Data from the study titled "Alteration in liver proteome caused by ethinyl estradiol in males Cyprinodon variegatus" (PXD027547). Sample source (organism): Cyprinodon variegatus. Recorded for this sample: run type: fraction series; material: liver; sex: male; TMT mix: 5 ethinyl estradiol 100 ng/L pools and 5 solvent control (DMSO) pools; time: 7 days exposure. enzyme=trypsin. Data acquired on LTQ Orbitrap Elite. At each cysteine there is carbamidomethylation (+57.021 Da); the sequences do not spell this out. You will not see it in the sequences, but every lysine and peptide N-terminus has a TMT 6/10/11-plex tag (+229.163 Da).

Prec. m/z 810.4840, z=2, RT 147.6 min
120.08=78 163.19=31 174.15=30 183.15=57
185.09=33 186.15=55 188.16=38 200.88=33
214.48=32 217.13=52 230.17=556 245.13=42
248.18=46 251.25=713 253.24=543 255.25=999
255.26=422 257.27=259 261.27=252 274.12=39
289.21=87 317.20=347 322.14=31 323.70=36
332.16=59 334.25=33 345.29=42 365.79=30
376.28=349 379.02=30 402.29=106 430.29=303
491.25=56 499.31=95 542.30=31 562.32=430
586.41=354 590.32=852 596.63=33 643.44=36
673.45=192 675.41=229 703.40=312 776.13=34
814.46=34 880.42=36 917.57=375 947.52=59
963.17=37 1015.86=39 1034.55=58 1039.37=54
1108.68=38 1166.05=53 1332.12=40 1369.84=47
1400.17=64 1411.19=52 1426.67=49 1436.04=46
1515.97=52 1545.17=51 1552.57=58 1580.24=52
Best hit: SLCIPFSPIK (very high, 99%)
Monoisotopic mass: 1618.9522 Da
Bond coverage: 7 of 9
Taxon: Cyprinodon variegatus
Observed mass: 1618.953 Da
Residues whose order the peaks leave open: P5-F6, P8-I9
Fragment matches: 120.08 -> immonium F, 185.09 -> int SP, 217.13 -> int PF-CO, 230.17 -> cleaved tag, 245.13 -> int PF, 274.12 -> int LC, 289.21 -> a1, 317.20 -> b1, 332.16 -> int PFS, 376.28 -> y1, 402.29 -> a2, 430.29 -> b2, 542.30 -> int PFSPI, 562.32 -> a3, 586.41 -> y3, 590.32 -> b3, 673.45 -> y4, 675.41 -> a4, 703.40 -> b4, 917.57 -> y6, 947.52 -> b6, 1034.55 -> b7